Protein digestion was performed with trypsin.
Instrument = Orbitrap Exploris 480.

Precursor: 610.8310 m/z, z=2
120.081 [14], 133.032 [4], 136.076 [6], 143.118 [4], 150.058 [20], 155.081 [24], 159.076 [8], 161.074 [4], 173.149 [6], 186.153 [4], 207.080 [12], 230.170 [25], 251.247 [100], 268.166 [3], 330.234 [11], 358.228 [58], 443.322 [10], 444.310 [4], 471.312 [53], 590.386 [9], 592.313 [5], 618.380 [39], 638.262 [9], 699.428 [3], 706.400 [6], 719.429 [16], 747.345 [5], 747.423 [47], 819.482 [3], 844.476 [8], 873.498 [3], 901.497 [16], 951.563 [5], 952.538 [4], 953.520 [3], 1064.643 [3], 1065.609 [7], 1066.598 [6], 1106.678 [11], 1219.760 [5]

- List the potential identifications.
  1. (+229.16)-QIFEPGLGM (prob. 99%)

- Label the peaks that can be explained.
  b1+ 358.228 | b2+ 471.312 | b4+ 747.423 | b3+ 618.380 | tag ion 230.170 | int(PG) 155.081 | y1+ 150.058 | a4+ 719.429 | b6+ 901.497 | immonium F 120.081 | y2+ 207.080 | a1+ 330.234 | a2+ 443.322 | a3+ 590.386 | b5+ 844.476 | int(PGL) 268.166 | a6+ 873.498